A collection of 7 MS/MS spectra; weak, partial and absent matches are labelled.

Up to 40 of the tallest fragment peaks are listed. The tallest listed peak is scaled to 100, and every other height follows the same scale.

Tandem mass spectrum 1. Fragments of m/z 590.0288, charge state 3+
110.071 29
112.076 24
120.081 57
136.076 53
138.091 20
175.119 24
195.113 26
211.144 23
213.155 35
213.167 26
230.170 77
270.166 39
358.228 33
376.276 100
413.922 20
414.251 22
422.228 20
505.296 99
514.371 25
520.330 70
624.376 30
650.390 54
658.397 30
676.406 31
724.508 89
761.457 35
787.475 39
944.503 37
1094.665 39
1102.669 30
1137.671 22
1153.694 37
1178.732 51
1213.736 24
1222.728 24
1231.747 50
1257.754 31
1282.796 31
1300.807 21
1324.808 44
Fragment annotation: 175.119 y1 +R; 514.371 y4 +LIL; 724.508 y6 +PL; 358.228 b1 +(tmt)-Q; 505.296 b2 +F; 944.503 b7; 120.081 Imm-F; 230.170 whole tag
Rank 1: (tmt)-QFPVGADVPLLILR selected as M+1
Reliability: 80%
Other possibilities: another sequence or form - 20%

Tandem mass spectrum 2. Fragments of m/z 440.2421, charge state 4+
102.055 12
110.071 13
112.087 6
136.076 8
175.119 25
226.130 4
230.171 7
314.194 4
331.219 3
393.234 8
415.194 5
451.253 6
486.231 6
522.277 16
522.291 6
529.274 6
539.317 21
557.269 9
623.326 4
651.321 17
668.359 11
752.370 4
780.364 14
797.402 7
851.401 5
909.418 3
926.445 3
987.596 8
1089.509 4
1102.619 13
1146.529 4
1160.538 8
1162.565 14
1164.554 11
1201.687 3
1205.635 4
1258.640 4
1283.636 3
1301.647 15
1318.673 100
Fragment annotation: 175.119 y1 +R; 987.596 y6; 1102.619 y7 +D; 1201.687 y8 +V; 415.194 b3 +REE; 486.231 b4 +A; 557.269 b5 +A; 529.274 a5; 102.055 Imm-E; 112.087 Imm-R-NH3; 230.171 whole tag
Rank 1: REEAAVDAQQQK(tmt)R
Reliability: 99%
Mods: a TMT 6/10/11-plex tag on K12 | Bond coverage: 6 of 12

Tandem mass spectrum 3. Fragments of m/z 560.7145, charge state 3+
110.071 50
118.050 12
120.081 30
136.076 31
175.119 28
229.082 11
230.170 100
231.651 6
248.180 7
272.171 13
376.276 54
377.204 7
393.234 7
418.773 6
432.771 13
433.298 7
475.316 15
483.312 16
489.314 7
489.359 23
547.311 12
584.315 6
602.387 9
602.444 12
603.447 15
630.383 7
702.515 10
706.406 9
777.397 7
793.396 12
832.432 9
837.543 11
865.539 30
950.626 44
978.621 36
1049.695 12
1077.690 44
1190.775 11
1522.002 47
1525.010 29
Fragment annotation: 376.276 y1 +K(tmt); 489.359 y2 +L; 602.444 y3 +L; 393.234 b1 +(tmt)-Y; 432.771 b3 2+ +K(tmt)N; 489.314 b4 2+ +I; 136.076 Imm-Y; 230.170 whole tag; 603.447 y3 isotope
Rank 1: (tmt)-YK(tmt)NIVLLK(tmt) selected as M+2
Reliability: 99%
Mods: a TMT 6/10/11-plex tag on the N-terminus, a TMT 6/10/11-plex tag on K2 and a TMT 6/10/11-plex tag on K8 | Bond coverage: 6 of 7

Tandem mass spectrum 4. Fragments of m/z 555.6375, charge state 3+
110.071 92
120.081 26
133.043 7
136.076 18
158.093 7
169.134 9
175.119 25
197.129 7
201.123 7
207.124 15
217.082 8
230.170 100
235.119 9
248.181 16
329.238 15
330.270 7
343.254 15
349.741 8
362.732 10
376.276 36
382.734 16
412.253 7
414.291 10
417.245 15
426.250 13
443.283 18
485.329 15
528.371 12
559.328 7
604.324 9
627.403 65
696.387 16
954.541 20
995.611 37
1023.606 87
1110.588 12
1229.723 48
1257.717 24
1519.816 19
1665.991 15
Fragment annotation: 175.119 y1 +R; 158.093 y1-NH3; 120.081 Imm-F; 133.043 Imm-C(cam); 230.170 whole tag
Rank 1: (tmt)-MAPARC(cam)FSARLR
Reliability: 30%
Other possibilities: (tmt)-IYC(cam)K(tmt)PHFNQ - 5%; another sequence or form - 65%
More than one peptide fits the precursor and some of the fragments.

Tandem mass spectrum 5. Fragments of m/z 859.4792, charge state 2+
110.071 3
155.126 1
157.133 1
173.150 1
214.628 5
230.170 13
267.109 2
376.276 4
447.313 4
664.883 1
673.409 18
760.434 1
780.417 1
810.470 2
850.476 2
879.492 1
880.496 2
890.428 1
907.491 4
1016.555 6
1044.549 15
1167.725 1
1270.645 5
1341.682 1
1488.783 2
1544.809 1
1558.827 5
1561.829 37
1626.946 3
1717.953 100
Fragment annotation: 376.276 y1 +K(tmt); 447.313 y2 +A; 673.409 y4 +PE; 810.470 y5 +H; 1167.725 y6 +K(tmt); 907.491 b3 +(tmt)-C(cam)C(cam)K(tmt); 1044.549 b4 +H; 1270.645 b6 +PE; 1341.682 b7 +A; 879.492 a3; 1016.555 a4; 110.071 Imm-H; 230.170 whole tag; 880.496 a3 isotope
Rank 1: (tmt)-C(cam)C(cam)K(tmt)HPEAK(tmt) selected as M+1
Reliability: 99%
Mods: a TMT 6/10/11-plex tag on the N-terminus, carbamidomethylation on C1, carbamidomethylation on C2, a TMT 6/10/11-plex tag on K3 and a TMT 6/10/11-plex tag on K8 | Bond coverage: 5 of 7

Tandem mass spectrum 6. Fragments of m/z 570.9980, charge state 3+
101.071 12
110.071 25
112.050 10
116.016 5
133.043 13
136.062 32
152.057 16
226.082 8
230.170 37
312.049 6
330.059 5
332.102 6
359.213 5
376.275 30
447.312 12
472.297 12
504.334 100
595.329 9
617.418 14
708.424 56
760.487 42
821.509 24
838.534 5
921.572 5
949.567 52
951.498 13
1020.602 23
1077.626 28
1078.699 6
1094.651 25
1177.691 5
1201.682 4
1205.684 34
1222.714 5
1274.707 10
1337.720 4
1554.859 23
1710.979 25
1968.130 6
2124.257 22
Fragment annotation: 376.275 y1 +K(tmt); 760.487 y4 +LRD; 595.329 b3 +(tmt)-YTT; 951.498 b6 +IQD; 1710.979 p; 101.071 Imm-Q; 230.170 whole tag
Rank 1: (tmt)-YTTIQDLRDK(tmt)
Reliability: 70%
Other possibilities: another sequence or form - 30%

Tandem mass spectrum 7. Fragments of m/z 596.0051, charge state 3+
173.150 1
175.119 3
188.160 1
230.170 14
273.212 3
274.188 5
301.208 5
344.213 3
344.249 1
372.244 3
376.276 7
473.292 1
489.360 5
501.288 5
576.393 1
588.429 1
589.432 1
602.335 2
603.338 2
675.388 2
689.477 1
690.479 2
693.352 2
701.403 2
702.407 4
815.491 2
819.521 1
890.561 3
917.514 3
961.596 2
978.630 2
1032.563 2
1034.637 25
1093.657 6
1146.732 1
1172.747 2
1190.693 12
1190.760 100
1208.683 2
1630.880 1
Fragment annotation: 376.276 y1 +K(tmt); 576.393 y3 +LS; 978.630 y6 +RFV; 1093.657 y7 +D; 1208.683 y8 +N(deam); 344.213 b1 +(tmt)-N; 693.352 b4 +PHN(deam); 961.596 y6-NH3; 230.170 whole tag
Rank 1: (tmt)-NPHN(deam)DRFVLSK(tmt)
Reliability: 90%
Mods: a TMT 6/10/11-plex tag on the N-terminus, deamidation on N4 and a TMT 6/10/11-plex tag on K11 | Bond coverage: 6 of 10

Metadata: organism=Homo sapiens. Protease for the digest: trypsin. Instrument used: Q Exactive HF-X. Fragments with a clear isotope pattern were recalculated as singly charged ions.